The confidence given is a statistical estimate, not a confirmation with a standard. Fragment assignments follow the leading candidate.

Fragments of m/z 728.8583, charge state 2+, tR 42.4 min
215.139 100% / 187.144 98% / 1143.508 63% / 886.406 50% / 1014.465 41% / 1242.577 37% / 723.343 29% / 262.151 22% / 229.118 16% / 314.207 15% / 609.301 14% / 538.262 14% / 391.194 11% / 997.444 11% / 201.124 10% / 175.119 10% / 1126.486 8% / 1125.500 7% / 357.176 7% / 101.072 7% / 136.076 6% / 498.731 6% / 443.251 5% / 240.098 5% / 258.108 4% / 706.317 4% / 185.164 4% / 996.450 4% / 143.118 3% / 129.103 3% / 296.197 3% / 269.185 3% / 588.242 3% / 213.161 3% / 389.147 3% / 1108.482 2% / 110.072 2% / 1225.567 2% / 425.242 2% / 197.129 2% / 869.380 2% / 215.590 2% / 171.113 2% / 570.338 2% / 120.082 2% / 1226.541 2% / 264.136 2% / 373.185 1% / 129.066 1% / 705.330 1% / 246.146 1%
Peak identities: 101.072 is imm(Q); 120.082 is imm(F); 136.076 is imm(Y); 175.119 is y1; 185.164 is int(LV-CO); 187.144 is a2; 197.129 is b2-H2O; 201.124 is int(VE-CO); 213.161 is int(LV); 215.139 is b2; 229.118 is int(VE); 240.098 is int(EQ-H2O); 258.108 is int(EQ); 262.151 is y2; 296.197 is b3-H2O; 314.207 is b3; 357.176 is int(VEQ); 373.185 is y3-H2O; 391.194 is y3; 425.242 is b4-H2O; 443.251 is b4; 498.731 is y8-H2O^2; 538.262 is y4; 609.301 is y5; 705.330 is y6-H2O; 706.317 is y6-NH3; 723.343 is y6; 869.380 is y7-NH3; 886.406 is y7; 996.450 is y8-H2O; 997.444 is y8-NH3; 1014.465 is y8; 1125.500 is y9-H2O; 1126.486 is y9-NH3; 1143.508 is y9; 1242.577 is y10
Ranked matches: {"TLVEQYNAFESR": "near certain"}
Calculated monoisotopic mass: 1455.6994 Da; Error: +1.8 ppm; Intensity explained: 95%; Protein match: Zinc metalloendopeptidase (FRAAL4107, Q0RIC1); Residues: 552-563

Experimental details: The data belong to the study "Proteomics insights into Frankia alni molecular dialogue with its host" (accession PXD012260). Organism of origin: Frankia alni ACN14a. Sample details: strain: ACN14a. Enzymatic digestion was performed using trypsin. Tandem mass spectra were obtained on Q Exactive.